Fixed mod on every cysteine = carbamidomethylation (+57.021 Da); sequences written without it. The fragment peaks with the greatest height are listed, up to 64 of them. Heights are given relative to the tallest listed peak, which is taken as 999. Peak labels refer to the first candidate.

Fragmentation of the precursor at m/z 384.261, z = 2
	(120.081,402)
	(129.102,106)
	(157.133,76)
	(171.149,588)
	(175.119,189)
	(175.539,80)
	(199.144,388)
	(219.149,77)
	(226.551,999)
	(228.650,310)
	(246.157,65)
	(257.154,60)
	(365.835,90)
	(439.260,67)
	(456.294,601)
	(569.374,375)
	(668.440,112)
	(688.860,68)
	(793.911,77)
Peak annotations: 175.119 [y1 +R], 246.157 [y2 +A], 456.294 [y4 +PI], 228.650 [y4^2], 569.374 [y5 +L], 668.440 [y6 +V], 199.144 [b2 +VV], 439.260 [y4-NH3], 171.149 [a2]
Sequence: VVLPIAR (99%)
Elemental formula: C36H66N10O8; Share of listed intensity explained: 57%; Bond coverage: 5 of 6; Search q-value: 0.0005; Protein: AB hydrolase-1 domain-containing protein (FOMPIDRAFT_93907, S8EWU6); Observed mass: 766.507 Da

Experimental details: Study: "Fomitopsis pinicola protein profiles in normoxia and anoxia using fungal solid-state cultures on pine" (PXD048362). Derived from Fomitopsis pinicola. The peptides come from proteins digested with trypsin. The data come from Orbitrap Exploris 480.